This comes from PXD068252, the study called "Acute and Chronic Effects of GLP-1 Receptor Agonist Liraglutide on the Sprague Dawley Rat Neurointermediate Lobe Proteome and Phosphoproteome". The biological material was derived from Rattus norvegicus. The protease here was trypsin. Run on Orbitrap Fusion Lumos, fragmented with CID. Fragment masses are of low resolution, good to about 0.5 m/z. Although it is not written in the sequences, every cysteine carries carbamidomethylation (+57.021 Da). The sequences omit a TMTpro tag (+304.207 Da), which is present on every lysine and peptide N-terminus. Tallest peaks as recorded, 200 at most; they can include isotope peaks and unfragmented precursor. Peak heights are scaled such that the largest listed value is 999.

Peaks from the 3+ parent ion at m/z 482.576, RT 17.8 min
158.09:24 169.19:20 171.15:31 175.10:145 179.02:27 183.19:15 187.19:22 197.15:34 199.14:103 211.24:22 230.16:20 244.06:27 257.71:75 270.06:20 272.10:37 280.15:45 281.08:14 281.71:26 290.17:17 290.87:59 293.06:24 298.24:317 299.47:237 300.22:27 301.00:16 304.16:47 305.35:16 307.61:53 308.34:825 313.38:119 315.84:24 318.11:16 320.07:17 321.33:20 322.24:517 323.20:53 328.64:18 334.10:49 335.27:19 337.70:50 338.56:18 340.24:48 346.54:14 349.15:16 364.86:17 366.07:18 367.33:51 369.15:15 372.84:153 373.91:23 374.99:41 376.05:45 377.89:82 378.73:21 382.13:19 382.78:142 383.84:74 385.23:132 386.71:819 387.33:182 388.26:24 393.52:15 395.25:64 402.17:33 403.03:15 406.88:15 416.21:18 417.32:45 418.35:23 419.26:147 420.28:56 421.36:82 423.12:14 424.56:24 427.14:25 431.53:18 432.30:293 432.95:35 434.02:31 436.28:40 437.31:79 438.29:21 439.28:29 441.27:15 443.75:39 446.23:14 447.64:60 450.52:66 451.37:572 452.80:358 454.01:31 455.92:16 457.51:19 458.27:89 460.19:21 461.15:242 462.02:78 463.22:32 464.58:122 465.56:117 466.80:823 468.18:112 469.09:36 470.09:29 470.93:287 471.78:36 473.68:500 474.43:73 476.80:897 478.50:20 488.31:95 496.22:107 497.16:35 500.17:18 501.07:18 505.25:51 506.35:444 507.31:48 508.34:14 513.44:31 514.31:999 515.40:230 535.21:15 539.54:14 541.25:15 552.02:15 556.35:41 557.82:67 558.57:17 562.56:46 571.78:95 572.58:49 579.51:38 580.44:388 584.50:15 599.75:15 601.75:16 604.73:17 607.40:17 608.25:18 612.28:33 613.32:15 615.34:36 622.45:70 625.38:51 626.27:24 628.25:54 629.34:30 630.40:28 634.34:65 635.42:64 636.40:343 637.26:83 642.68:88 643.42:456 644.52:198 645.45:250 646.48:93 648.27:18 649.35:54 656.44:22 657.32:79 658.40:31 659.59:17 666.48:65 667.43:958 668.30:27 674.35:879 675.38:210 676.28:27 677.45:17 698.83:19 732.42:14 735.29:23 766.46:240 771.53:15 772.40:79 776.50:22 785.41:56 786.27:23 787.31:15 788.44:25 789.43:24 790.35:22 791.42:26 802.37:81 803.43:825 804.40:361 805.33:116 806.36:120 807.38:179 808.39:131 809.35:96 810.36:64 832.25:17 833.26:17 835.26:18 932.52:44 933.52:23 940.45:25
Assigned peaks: y1 +R at 175.10; y2 +E at 304.16; y3 +L at 417.32; y5 +CP at 674.35; y6 +E at 803.43; y7 +H at 940.45; y7^2 at 470.93; b1 +N at 419.26; b2 +S at 506.35; b3 +H at 643.42; b3^2 at 322.24; b4 +E at 772.40; b4^2 at 386.71; b5 +C at 932.52; b5^2 at 466.80; b7^2 +PL at 571.78; b8^2 +E at 636.40; b2-H2O at 488.31; b4-H2O^2 at 377.89; y4 or y8^2 at 514.31; parent-H2O^3 at 476.80; b1 isotope at 420.28; b2 isotope at 507.31; b3 isotope at 644.52; y5 isotope at 675.38; y6 isotope at 804.40; b5 isotope at 933.52
Peptide matches:
1. NSHECPLER, 99%
PTMs: only the fixed ones
Calculated monoisotopic mass: 1444.7054 Da
Matched intensity: 43%
Backbone bonds with an ion: 8 of 8
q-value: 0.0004
Organism: Rattus norvegicus
Precursor neutral mass: 1444.706 Da
Order not fixed by the main ion series: none